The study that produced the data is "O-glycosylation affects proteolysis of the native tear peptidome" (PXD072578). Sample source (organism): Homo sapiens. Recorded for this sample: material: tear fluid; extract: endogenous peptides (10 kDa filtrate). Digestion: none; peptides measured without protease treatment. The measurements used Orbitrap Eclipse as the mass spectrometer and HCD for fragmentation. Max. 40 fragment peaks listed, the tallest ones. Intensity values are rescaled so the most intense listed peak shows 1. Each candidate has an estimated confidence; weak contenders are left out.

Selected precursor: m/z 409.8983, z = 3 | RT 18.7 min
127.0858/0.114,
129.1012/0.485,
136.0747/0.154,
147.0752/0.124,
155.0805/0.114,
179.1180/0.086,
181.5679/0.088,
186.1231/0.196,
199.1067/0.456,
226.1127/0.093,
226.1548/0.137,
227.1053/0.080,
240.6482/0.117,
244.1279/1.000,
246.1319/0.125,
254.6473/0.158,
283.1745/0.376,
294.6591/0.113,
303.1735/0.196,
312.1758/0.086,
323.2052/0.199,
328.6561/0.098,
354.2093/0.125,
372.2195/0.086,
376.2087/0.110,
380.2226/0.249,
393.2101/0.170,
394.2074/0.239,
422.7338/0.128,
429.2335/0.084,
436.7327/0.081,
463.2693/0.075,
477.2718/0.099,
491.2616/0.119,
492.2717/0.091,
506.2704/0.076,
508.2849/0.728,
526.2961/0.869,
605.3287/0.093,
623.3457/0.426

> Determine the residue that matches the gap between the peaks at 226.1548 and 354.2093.
The separation is 128.0545, consistent with glutamine (Q) at residue mass 128.0586.

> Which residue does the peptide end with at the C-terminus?
Glutamine, i.e. Q.

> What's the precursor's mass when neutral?
The expression (m/z − 1.00728) × 3 evaluates to 1226.673 Da.

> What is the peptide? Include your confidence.
1. KPQGPPPPGKPQ 0.99

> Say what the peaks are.
127.0858	GP-28 internal
147.0752	y1
155.0805	GP internal
186.1231	GK internal
226.1548	b2
227.1053	y2-17
244.1279	y2
246.1319	b5-17(2+)
254.6473	b5(2+)
283.1745	PGK internal
294.6591	b6-17(2+)
303.1735	b6(2+)
312.1758	y6(2+)
354.2093	b3
372.2195	y3
394.2074	b4-17
429.2335	y9-17(2+)
491.2616	b5-17
508.2849	b5
526.2961	y5
605.3287	b6
623.3457	y6

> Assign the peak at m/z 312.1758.
That peak, m/z 312.1758, is y6(2+): the last 6 residues (PPGKPQ), charge 2+.